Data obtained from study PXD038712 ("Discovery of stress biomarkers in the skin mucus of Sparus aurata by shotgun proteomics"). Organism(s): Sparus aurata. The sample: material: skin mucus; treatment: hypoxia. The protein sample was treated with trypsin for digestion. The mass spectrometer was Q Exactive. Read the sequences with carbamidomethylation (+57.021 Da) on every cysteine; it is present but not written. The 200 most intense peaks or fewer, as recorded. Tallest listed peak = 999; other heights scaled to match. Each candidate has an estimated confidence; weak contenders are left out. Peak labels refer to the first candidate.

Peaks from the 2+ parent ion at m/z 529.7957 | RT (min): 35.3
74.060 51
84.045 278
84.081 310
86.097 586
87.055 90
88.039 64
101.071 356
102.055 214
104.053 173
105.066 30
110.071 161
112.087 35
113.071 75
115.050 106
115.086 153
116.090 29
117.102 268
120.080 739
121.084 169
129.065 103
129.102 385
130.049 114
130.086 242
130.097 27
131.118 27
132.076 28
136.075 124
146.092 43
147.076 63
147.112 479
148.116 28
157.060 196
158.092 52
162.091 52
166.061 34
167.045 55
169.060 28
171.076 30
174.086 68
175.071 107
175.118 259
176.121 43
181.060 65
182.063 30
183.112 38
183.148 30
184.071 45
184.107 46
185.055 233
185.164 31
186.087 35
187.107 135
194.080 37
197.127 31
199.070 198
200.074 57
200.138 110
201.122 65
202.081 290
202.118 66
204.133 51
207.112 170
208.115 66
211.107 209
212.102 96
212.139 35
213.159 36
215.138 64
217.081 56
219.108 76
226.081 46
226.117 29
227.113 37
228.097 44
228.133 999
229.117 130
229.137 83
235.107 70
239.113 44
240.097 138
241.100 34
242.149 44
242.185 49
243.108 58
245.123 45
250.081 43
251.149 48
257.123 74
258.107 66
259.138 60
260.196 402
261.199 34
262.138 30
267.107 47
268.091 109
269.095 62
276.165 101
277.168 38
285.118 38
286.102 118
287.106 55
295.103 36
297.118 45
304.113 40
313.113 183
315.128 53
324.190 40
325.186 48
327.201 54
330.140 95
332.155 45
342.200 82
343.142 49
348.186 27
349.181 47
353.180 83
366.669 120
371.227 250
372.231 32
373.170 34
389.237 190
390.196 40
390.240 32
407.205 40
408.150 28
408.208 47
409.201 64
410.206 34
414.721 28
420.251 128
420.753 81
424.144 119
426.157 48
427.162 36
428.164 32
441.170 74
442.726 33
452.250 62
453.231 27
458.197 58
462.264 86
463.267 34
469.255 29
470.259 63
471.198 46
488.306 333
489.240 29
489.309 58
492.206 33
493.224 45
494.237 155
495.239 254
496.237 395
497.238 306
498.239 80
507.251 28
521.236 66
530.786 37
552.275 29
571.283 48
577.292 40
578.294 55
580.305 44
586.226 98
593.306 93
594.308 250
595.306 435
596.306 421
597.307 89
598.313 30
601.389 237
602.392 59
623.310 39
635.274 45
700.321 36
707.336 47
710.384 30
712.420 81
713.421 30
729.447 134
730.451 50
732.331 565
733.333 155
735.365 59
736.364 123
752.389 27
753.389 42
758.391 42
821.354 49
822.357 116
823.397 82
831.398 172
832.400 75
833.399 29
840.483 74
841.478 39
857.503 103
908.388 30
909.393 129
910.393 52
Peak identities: y1 (147.11), y2 (260.20), y3 (389.24), y4 (488.31), y5 (601.39), y6 (729.45), y7 (857.50), b2 (202.08), b3 (330.14), b4 (458.20), b5 (571.28), y1-H2O (129.10), y1-NH3 (130.09), y2-H2O (242.19), y3-H2O (371.23), y6-NH3 (712.42), y7-NH3 (840.48), y7-H2O++ (420.25), b2-H2O (184.07), b2-NH3 (185.06), b3-NH3 (313.11), b4-NH3 (441.17), a2 (174.09), IVE-H2O internal (324.19), IVE internal (342.20), QIVE internal (470.26), Imm-E-H2O (84.05), Imm-K-NH3 (84.08), Imm-L/I (86.10), Imm-N (87.06), Imm-Q (101.07), Imm-E (102.06), y1 isotope (148.12), y2 isotope (261.20), y3-H2O isotope (372.23), y3 isotope (390.24), y7-H2O++ isotope (420.75), y4 isotope (489.31), y5 isotope (602.39), y6-NH3 isotope (713.42), y6 isotope (730.45)
Assignment: SNQQIVEIK (0.99)
Molecular formula: C45H79N13O16
Calculated mass: 1057.5768 Da
Precursor error: +0.1 ppm
Share of listed intensity explained: 31%
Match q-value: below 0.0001
Measured neutral mass: 1057.577 Da